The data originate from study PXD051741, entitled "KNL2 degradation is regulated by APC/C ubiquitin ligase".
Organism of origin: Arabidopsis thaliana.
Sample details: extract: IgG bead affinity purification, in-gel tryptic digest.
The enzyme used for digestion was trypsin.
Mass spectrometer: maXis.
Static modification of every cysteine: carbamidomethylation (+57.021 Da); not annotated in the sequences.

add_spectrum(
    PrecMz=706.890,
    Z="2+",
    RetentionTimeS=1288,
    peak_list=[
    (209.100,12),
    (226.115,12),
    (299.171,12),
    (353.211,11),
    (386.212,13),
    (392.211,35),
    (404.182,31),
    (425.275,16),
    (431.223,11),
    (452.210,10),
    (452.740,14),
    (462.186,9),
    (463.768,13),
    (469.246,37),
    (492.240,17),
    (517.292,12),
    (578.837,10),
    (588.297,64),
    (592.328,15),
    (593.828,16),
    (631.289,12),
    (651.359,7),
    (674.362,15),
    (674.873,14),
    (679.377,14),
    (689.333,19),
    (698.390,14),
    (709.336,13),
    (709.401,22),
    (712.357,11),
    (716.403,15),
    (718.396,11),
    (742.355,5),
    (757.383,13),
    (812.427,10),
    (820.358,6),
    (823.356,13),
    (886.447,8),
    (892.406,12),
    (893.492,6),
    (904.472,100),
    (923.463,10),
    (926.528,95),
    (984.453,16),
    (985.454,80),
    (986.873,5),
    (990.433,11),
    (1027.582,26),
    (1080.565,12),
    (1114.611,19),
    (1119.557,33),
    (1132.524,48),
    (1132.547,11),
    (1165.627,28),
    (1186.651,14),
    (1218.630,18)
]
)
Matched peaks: 588.297 y5, 716.403 y6 +K, 926.528 y8 +PI, 463.768 y8++, 1027.582 y9 +T, 1114.611 y10 +S, 299.171 b3 +NIA, 1165.627 b11, 469.246 b5-H2O, 679.377 b7-H2O, 517.292 b10-NH3++, 698.390 precursor-NH3++
Suggested sequence: NIASTPIKPQDTK
Probability correct: 99%
Modifications: none; Molecular formula: C61H105N17O21; Precursor neutral mass: 1411.765 Da; Stretches of unproven order: N1-A3, P6-I7, P9-D11, T12-K13